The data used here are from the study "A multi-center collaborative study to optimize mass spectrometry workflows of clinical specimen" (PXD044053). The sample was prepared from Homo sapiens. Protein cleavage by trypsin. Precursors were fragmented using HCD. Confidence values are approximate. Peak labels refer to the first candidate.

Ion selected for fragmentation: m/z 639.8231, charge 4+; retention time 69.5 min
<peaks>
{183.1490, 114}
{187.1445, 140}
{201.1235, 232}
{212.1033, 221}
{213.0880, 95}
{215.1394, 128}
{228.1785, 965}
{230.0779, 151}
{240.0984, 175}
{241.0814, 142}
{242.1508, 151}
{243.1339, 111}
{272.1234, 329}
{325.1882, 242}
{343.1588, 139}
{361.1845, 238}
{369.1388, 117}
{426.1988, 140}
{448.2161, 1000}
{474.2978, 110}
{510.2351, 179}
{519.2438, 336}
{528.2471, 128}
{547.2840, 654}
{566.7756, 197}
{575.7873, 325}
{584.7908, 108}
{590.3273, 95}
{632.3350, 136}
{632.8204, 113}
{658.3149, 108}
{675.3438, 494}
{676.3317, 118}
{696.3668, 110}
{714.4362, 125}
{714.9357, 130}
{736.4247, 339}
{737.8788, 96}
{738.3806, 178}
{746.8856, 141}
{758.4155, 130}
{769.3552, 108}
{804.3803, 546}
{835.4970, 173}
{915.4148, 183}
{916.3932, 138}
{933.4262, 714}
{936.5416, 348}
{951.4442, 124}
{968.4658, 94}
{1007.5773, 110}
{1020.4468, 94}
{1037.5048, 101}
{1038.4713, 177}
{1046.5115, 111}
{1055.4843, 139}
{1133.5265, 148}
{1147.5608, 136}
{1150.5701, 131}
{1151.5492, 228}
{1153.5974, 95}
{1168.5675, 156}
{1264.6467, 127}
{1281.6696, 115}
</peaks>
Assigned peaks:
361.18  y3 +GER
448.22  y4 +S
547.28  y5 +V
675.34  y6 +Q
804.38  y7 +E
933.43  y8 +E
1046.51  y9 +L
1147.56  y10 +T
968.47  b8
1055.48  b9 +S
528.25  b9^2+
1168.57  b10 +I
584.79  b10^2+
1281.67  b11 +L
658.31  y6-NH3
915.41  y8-H2O
916.39  y8-NH3
951.44  b8-NH3
1038.47  b9-NH3
519.24  b9-H2O^2+
1150.57  b10-H2O
1151.55  b10-NH3
575.79  b10-H2O^2+
1264.65  b11-NH3
632.34  b11-H2O^2+
632.82  b11-NH3^2+
696.37  b12-H2O^2+
746.89  b13-H2O^2+
187.14  int(TL-CO)
201.12  int(SI)
215.14  int(TL)
242.15  int(LQ)
243.13  int(LE)
First choice: QALNEHFQSILQTLEEQVSGER
Certainty: very strong, 99%
Elemental formula: C109H174N32O39
Calculated monoisotopic mass: 2555.2616 Da
Mass error: +0.7 ppm
Bonds covered: 12 of 21
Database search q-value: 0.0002
Organism: Homo sapiens
Precursor neutral mass: 2555.263 Da
Residues the ladder does not order: Q1-Q8, G20-R22